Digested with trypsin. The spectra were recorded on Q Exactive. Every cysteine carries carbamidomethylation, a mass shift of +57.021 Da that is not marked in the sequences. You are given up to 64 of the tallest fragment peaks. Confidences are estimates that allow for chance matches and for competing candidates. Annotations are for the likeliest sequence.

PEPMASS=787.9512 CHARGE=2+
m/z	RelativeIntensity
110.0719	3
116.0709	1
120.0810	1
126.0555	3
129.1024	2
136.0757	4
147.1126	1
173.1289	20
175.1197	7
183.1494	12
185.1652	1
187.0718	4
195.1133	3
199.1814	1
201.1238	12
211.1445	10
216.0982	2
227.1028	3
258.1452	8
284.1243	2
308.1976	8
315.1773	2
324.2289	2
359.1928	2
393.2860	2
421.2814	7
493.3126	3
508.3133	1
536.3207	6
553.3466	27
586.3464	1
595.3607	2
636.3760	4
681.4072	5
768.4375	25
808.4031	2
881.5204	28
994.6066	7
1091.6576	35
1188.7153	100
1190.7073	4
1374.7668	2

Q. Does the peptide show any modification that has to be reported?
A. No modification to report.

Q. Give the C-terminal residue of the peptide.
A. Arginine, R.

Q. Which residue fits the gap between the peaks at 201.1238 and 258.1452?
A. The step is 57.0214; glycine (G) has residue mass 57.0215 and matches it.

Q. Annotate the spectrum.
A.
y1	175.1197
y5	553.3466
y6	681.4072
y7	768.4375
y8	881.5204
y9	994.6066
y10	1091.6576
y11	1188.7153
y13	1374.7668
b2	201.1238
b3	258.1452
y5-NH3	536.3207
y11-NH3^2+	586.3464
a2	173.1289
internal PI-CO	183.1494
internal GE	187.0718
internal PP	195.1133
internal PI	211.1445
internal SQ	216.0982
internal EP	227.1028
internal GEP	284.1243
internal PPI	308.1976
internal PII	324.2289
internal PPII	421.2814
internal PPIIS	508.3133
internal PPIISQ	636.3760

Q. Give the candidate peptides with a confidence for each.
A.
- SLGEPPIISQPPAIR: 99%

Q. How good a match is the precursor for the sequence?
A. The deviation from the calculated m/z of 787.9487 is +3.2 ppm.

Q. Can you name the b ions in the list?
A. b2 and b3.

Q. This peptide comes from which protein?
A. Aldehyde oxidase/xanthine dehydrogenase a/b hammerhead domain-containing protein (HMPREF9195_01260, A0AA87TGM8, Treponema medium), residues 716 to 730.